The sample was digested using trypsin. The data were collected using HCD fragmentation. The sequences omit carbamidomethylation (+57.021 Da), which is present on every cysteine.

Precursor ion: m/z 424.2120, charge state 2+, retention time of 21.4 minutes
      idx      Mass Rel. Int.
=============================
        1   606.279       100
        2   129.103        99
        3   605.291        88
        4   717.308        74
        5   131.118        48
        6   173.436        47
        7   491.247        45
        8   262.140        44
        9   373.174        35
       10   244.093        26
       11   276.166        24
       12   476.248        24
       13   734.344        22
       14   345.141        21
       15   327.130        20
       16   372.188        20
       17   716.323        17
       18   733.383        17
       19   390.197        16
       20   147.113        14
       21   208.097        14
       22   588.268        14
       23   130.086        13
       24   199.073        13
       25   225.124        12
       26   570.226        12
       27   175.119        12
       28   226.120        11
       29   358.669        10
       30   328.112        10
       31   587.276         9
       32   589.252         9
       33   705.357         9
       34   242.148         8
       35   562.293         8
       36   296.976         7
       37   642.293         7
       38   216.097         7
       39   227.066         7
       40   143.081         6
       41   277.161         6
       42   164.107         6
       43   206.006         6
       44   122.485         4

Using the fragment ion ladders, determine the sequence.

Taking the precursor at m/z 424.2120 with its charge of 2+, we get a neutral mass of 846.409 Da.

With water plus a proton (19.018) as the starting point, the y ladder from the C-terminus reads:
y1 147.113: +128.095 = K
y2 262.140: +115.027 = D
y3 390.197: +128.057 = Q
y4 491.247: +101.050 = T
y5 606.279: +115.032 = D
y6 734.344: +128.065 = Q
Interval from the last y ion to the full peptide (MH+): 113.07 = L/I

Match: LQDTQDK, calculated mass 846.408 Da. The steps do not tell L from I, so the letters chosen there are not shown by the ladders.

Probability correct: 99%
Assignments:
129.103	y1-H2O
130.086	y1-NH3
147.113	y1
216.097	int. QD-CO
225.124	b2-NH3
242.148	b2
244.093	int. QD
262.140	y2
327.130	int. QDT-H2O
345.141	int. QDT
358.669	y6-H2O++
372.188	y3-H2O
373.174	y3-NH3
390.197	y3
491.247	y4
588.268	y5-H2O
589.252	y5-NH3
606.279	y5
716.323	y6-H2O
717.308	y6-NH3
734.344	y6